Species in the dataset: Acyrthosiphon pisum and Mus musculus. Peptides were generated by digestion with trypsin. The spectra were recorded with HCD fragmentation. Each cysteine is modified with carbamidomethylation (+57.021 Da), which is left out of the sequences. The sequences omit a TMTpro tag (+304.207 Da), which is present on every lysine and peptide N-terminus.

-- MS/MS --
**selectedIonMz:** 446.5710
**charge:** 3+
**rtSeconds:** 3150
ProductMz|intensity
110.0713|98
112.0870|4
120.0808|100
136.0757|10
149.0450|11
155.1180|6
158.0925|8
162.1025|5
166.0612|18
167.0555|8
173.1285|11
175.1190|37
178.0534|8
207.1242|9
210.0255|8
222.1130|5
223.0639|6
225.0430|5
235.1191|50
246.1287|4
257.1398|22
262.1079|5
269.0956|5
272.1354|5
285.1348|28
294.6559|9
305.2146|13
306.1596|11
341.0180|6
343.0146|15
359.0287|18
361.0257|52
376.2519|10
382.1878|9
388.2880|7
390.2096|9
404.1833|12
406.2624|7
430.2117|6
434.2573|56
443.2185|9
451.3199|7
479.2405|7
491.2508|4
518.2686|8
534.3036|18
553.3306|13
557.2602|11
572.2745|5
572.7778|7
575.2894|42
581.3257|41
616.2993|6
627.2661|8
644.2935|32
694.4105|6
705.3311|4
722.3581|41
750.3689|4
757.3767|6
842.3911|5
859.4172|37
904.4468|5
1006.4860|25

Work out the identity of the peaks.
y(1) +R at 175.12, y(2) +M at 306.16, y(3) +H at 443.22, y(3)²⁺ at 222.11, y(4) +N at 557.26, y(5) +S at 644.29, y(6) +L at 757.38, y(7) +F at 904.45, b(1) +E at 434.26, b(2) +F at 581.33, b(3) +L at 694.41, y(1)-NH3 at 158.09, y(5)-NH3 at 627.27, a(1) at 406.26, a(2) at 553.33, imm(H) at 110.07, imm(R-NH3) at 112.09, imm(F) at 120.08, intact tag at 305.21

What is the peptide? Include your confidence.
EFLSNHMR (secure)